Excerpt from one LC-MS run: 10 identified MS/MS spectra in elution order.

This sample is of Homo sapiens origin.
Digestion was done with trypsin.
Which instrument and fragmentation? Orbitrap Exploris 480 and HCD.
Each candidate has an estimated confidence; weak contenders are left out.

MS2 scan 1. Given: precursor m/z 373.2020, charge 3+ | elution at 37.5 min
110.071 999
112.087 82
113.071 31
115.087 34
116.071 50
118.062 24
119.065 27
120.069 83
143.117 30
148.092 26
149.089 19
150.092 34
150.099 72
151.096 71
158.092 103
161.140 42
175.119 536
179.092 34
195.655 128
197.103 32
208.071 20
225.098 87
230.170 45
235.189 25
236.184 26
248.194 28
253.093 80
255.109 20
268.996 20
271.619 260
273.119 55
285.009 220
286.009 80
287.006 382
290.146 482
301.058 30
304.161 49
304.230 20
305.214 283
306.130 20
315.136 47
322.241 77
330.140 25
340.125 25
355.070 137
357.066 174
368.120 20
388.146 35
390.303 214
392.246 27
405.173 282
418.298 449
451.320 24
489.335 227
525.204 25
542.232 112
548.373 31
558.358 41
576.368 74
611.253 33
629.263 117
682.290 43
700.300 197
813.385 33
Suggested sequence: [TMTpro]-IASHDDR (very high, 99%)
Annotation: [(110.07, "imm. H"), (112.09, "imm. R-NH3"), (158.09, "y1-NH3"), (175.12, "y1"), (197.10, "internal-SH-CO"), (225.10, "internal-SH"), (253.09, "internal-HD"), (271.62, "y4++"), (273.12, "y2-NH3"), (290.15, "y2"), (305.21, "intact tag"), (306.13, "y5-H2O++"), (315.14, "y5++"), (340.13, "internal-SHD"), (368.12, "internal-HDD"), (388.15, "y3-NH3"), (390.30, "a1"), (405.17, "y3"), (418.30, "b1"), (489.34, "b2"), (525.20, "y4-NH3"), (542.23, "y4"), (548.37, "a3"), (558.36, "b3-H2O"), (576.37, "b3"), (611.25, "y5-H2O"), (629.26, "y5"), (682.29, "y6-H2O"), (700.30, "y6")]

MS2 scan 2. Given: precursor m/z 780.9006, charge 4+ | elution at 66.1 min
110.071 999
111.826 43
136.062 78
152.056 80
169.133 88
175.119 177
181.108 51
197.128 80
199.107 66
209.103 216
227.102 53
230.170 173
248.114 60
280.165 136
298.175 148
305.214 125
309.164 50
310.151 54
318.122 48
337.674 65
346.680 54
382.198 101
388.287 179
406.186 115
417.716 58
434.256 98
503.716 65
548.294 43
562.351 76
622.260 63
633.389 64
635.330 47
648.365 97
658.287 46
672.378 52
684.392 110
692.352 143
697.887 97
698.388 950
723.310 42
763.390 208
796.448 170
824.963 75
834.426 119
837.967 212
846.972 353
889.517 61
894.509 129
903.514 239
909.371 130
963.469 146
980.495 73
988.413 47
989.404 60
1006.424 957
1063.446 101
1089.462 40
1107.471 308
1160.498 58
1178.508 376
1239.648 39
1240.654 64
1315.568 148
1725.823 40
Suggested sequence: [TMTpro]-ENSGAAEK[TMTpro]PVTIHATPEGTSEAC[Carbamidomethyl]R (very high, 99%)
Annotation: [(110.07, "imm. H"), (169.13, "internal-PV-CO"), (175.12, "y1"), (181.11, "internal-HA-CO"), (197.13, "internal-PV"), (199.11, "internal-TP"), (209.10, "internal-HA"), (227.10, "internal-PE"), (280.17, "internal-PVT-H2O"), (298.18, "internal-PVT"), (305.21, "intact tag"), (310.15, "internal-HAT"), (318.12, "y2-NH3"), (406.19, "y3"), (434.26, "b1"), (503.72, "y9++"), (548.29, "b2"), (562.35, "internal-EK[TMTpro]"), (622.26, "y5"), (633.39, "internal-AEK[TMTpro]"), (635.33, "b3"), (648.37, "b13+++"), (658.29, "y12++"), (692.35, "b4"), (698.39, "b8++"), (723.31, "y6"), (763.39, "b5"), (796.45, "b10++"), (834.43, "b6"), (837.97, "b11-H2O++"), (846.97, "b11++"), (894.51, "b12-H2O++"), (903.51, "b12++"), (909.37, "y8"), (963.47, "b7"), (988.41, "y9-H2O"), (989.40, "y9-NH3"), (1006.42, "y9"), (1089.46, "y10-H2O"), (1107.47, "y10"), (1160.50, "y11-H2O"), (1178.51, "y11"), (1315.57, "y12"), (1725.82, "y16")]

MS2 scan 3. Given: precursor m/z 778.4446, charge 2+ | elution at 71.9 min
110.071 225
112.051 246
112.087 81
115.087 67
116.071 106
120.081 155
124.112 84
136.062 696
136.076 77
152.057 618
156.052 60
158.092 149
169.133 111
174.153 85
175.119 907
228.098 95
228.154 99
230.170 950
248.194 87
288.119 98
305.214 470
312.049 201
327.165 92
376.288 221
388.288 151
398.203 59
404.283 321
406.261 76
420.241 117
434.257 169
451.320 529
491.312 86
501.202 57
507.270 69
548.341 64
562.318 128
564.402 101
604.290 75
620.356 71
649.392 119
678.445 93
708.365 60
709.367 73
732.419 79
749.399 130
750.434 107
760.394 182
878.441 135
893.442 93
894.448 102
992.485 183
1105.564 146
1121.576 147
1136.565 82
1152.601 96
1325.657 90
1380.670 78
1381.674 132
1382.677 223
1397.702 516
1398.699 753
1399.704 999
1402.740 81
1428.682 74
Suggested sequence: [TMTpro]-VSEEENLK[TMTpro] (very high, 99%)
Annotation: [(305.21, "intact tag"), (376.29, "a1"), (404.28, "b1"), (451.32, "y1"), (491.31, "b2"), (564.40, "y2"), (620.36, "b3"), (678.45, "y3"), (749.40, "b4"), (878.44, "b5"), (992.49, "b6"), (1105.56, "b7"), (1152.60, "y7")]

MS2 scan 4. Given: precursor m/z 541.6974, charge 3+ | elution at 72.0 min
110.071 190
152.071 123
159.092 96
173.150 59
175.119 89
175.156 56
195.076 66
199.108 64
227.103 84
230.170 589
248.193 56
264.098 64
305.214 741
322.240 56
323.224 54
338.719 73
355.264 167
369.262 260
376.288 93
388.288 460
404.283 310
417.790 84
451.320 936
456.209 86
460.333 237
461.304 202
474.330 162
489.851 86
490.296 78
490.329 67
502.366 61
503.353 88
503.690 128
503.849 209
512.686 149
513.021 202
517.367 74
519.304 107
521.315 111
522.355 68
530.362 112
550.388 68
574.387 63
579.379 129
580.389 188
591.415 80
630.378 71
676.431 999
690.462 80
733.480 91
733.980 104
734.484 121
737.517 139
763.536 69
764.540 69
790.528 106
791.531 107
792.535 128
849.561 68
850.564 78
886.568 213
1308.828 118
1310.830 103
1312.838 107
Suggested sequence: [TMTpro]-K[TMTpro]PIPGAK[TMTpro] (very high, 99%)
Annotation: [(305.21, "intact tag"), (338.72, "y4++"), (369.26, "b1++"), (417.79, "b2++"), (451.32, "y1"), (474.33, "b3++"), (522.36, "y2"), (579.38, "y3"), (676.43, "y4"), (737.52, "b1"), (886.57, "y6")]

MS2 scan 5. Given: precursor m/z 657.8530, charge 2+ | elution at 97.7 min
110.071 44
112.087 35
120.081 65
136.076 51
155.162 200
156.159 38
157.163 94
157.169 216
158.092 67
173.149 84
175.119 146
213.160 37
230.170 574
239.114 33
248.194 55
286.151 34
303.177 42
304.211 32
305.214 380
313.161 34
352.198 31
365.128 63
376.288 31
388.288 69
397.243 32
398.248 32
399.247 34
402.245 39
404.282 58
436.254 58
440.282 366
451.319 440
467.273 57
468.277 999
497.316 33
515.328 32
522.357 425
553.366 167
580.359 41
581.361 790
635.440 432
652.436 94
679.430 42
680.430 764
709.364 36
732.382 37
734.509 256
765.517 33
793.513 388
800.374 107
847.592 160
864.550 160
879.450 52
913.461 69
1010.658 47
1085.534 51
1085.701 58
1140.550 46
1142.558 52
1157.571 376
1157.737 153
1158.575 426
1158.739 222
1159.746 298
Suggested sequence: [TMTpro]-MFGC[Carbamidomethyl]LVAGR (high, 90%)
Annotation: [(112.09, "imm. R-NH3"), (120.08, "imm. F"), (158.09, "y1-NH3"), (175.12, "y1"), (286.15, "y3-NH3"), (303.18, "y3"), (305.21, "intact tag"), (402.25, "y4"), (436.25, "b1"), (515.33, "y5"), (732.38, "y7"), (800.37, "b4"), (879.45, "y8"), (913.46, "b5")]

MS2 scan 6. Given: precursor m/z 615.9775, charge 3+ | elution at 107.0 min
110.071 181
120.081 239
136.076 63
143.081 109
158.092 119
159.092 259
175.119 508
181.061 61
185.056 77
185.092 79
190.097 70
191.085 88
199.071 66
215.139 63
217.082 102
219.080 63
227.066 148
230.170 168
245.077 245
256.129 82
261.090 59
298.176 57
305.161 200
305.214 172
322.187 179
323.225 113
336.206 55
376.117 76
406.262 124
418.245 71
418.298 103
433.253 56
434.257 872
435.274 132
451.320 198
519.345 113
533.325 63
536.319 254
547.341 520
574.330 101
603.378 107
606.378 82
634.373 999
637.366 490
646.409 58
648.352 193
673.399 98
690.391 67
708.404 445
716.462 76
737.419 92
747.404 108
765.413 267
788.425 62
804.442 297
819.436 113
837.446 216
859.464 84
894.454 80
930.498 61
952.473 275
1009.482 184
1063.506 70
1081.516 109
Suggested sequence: [TMTpro]-EISMEDEATTLFR (very high, 99%)
Annotation: [(120.08, "imm. F"), (158.09, "y1-NH3"), (175.12, "y1"), (191.09, "internal-SM-CO"), (215.14, "internal-TL"), (217.08, "internal-ED-CO"), (219.08, "internal-SM"), (227.07, "internal-ED-H2O"), (245.08, "internal-ED"), (261.09, "internal-ME"), (305.16, "y2-NH3"), (305.21, "intact tag"), (322.19, "y2"), (376.12, "internal-MED"), (406.26, "a1"), (418.25, "y3-NH3"), (434.26, "b1"), (435.27, "y3"), (519.35, "a2"), (536.32, "y4"), (547.34, "b2"), (606.38, "a3"), (634.37, "b3"), (637.37, "y5"), (690.39, "y6-H2O"), (708.40, "y6"), (737.42, "a4"), (747.40, "b4-H2O"), (765.41, "b4"), (819.44, "y7-H2O"), (837.45, "y7"), (894.45, "b5"), (952.47, "y8"), (1009.48, "b6"), (1063.51, "y9-H2O"), (1081.52, "y9")]

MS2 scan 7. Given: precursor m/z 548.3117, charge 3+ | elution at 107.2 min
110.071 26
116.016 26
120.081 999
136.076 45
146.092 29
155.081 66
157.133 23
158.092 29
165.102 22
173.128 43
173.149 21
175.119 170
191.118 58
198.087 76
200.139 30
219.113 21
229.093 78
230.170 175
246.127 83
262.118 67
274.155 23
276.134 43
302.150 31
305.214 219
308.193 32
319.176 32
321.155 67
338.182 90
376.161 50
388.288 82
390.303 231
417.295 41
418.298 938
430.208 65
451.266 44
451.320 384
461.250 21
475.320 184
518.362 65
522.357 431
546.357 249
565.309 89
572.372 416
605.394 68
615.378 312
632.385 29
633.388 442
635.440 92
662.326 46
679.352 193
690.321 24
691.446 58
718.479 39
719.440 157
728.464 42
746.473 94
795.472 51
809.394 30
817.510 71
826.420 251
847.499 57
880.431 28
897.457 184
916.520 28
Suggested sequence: [TMTpro]-LGASLAFNNIYR (very high, 99%)
Annotation: [(120.08, "imm. F"), (136.08, "imm. Y"), (158.09, "y1-NH3"), (175.12, "y1"), (191.12, "internal-AF-CO"), (219.11, "internal-AF"), (229.09, "internal-NN"), (262.12, "internal-FN"), (305.21, "intact tag"), (321.16, "y2-NH3"), (338.18, "y2"), (376.16, "internal-FNN"), (390.30, "a1"), (418.30, "b1"), (451.27, "y3"), (475.32, "b2"), (518.36, "a3"), (546.36, "b3"), (565.31, "y4"), (605.39, "a4"), (615.38, "b4-H2O"), (633.39, "b4"), (662.33, "y5-NH3"), (679.35, "y5"), (718.48, "a5"), (728.46, "b5-H2O"), (746.47, "b5"), (809.39, "y6-NH3"), (817.51, "b6"), (826.42, "y6"), (880.43, "y7-NH3"), (897.46, "y7")]
Another precursor seems to contribute: [TMTpro]-IPGFQC[Carbamidomethyl]LAK[TMTpro] (3+), giving y1 451.32, y2 522.36, b3 572.37, y3 635.44, b4 719.44, y4 795.47, b5 847.50

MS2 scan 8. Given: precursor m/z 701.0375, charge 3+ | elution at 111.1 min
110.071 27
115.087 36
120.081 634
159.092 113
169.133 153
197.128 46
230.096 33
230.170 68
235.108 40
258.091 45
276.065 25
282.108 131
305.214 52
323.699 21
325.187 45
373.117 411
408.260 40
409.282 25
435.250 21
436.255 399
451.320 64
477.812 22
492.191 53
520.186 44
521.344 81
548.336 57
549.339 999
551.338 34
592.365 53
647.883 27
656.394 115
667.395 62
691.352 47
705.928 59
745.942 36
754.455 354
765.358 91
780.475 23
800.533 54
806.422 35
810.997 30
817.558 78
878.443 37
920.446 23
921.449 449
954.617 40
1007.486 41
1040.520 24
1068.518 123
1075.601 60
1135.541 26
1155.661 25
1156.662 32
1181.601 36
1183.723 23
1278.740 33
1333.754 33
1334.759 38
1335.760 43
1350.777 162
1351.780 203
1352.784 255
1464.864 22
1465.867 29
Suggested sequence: [TMTpro]-ETDDLEQWISEK[TMTpro] (high, 90%)
Annotation: [(159.09, "imm. W"), (305.21, "intact tag"), (451.32, "y1"), (667.40, "y3"), (765.36, "b4"), (780.48, "y4"), (878.44, "b5"), (1007.49, "b6"), (1135.54, "b7")]
Another precursor seems to contribute: [TMTpro]-MIPC[Carbamidomethyl]DFLIPVQTQHPIRK[TMTpro] (4+), giving b2 549.34, b4 806.42, y4 817.56, b5 921.45, y5 954.62, b6 1068.52, b7 1181.60, y7 1183.72

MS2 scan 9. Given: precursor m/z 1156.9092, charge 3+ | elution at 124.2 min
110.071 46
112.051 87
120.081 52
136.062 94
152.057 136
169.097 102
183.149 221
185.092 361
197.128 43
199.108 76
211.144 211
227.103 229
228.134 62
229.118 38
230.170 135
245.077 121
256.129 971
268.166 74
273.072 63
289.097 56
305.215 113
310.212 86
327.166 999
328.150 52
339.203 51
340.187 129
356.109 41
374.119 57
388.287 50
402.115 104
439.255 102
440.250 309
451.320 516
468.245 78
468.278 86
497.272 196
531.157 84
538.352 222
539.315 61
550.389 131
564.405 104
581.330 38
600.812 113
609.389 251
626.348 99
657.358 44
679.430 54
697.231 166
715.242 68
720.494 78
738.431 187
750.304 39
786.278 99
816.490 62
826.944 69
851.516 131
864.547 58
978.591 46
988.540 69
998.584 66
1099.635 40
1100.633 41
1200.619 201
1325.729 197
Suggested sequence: [Acetyl]-AAAALGSSSGSASPAVAELC[Carbamidomethyl]QNTPETFLEASK[TMTpro] (high, 90%)
Annotation: [(120.08, "imm. F"), (169.10, "internal-PA"), (185.09, "b2"), (199.11, "internal-TP"), (227.10, "internal-PE"), (228.13, "a3"), (256.13, "b3"), (268.17, "internal-PAV"), (289.10, "internal-C[Carbamidomethyl]Q"), (305.22, "intact tag"), (327.17, "b4"), (328.15, "internal-TPE"), (339.20, "internal-PAVA"), (440.25, "b5"), (451.32, "y1"), (468.25, "internal-PAVAE"), (497.27, "b6"), (538.35, "y2"), (581.33, "internal-PAVAEL"), (609.39, "y3"), (738.43, "y4"), (851.52, "y5"), (998.58, "y6"), (1099.64, "y7"), (1100.63, "y7 M+1"), (1325.73, "y9")]

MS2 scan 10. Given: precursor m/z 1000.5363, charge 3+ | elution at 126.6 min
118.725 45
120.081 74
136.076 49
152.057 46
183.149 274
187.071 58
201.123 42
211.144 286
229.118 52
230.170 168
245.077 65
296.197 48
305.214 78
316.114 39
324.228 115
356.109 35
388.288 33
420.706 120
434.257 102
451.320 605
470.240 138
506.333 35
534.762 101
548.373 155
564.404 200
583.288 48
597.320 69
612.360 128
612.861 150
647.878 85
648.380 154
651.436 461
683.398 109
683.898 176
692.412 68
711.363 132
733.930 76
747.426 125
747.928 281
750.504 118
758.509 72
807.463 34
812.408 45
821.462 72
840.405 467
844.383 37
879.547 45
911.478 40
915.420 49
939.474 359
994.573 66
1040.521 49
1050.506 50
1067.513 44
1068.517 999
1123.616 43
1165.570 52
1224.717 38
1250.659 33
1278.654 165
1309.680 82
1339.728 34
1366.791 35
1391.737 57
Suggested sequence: [TMTpro]-EYNEVEPIILSVGEEDEVSIK[TMTpro] (very high, 99%)
Annotation: [(136.08, "imm. Y"), (183.15, "internal-PI-CO"), (187.07, "internal-GE"), (201.12, "internal-LS"), (211.14, "internal-PI"), (229.12, "internal-EV"), (245.08, "internal-ED"), (305.21, "intact tag"), (316.11, "internal-GEE"), (324.23, "internal-PII"), (434.26, "b1"), (451.32, "y1"), (564.40, "y2"), (597.32, "b2"), (651.44, "y3"), (711.36, "b3"), (750.50, "y4"), (812.41, "a4"), (840.41, "b4"), (879.55, "y5"), (911.48, "a5"), (939.47, "b5"), (994.57, "y6"), (1040.52, "a6"), (1050.51, "b6-H2O"), (1068.52, "b6"), (1123.62, "y7"), (1165.57, "b7"), (1250.66, "a8"), (1278.65, "b8"), (1309.68, "y9"), (1391.74, "b9")]